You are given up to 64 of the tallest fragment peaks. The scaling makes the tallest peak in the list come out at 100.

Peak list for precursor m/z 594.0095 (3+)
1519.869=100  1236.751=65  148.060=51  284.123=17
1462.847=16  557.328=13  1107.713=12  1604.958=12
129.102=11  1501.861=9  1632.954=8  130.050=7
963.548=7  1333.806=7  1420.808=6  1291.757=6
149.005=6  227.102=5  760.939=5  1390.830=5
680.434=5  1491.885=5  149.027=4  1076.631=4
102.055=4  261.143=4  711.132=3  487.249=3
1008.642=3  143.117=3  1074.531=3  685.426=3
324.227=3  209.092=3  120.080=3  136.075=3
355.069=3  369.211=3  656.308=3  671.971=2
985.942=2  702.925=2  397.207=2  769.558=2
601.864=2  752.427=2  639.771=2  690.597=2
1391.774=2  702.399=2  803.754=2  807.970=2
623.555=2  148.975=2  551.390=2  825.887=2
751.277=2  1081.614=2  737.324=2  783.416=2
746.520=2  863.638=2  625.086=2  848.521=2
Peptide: KDTVIKPLLVEPEGIE [99%]
Modifications: none
Molecular formula: C81H138N18O26
Error: +2.1 ppm
Cleavages seen: 9 of 15
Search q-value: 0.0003
Protein: Pregnancy zone protein (LOC506828, F1MJK3)
Location: 911-926
Organism: Bos taurus
What each peak is:
E immonium 102.06
y1-H2O 130.05
y1 148.06
b2-NH3 227.10
y2 261.14
PEG internal 284.12
PLL internal 324.23
PEGI internal 397.21
b5 557.33
b6 685.43
b15-H2O^2 807.97
b9 1008.64
b10 1107.71
b11 1236.75
b12 1333.81
b13 1462.85
b14-H2O 1501.86
b14 1519.87
a15 1604.96
b15 1632.95

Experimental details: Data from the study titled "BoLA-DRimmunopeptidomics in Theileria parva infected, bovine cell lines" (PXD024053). In terms of species, the sample is from Bos taurus. Take into account that no protease digestion was applied to these peptides.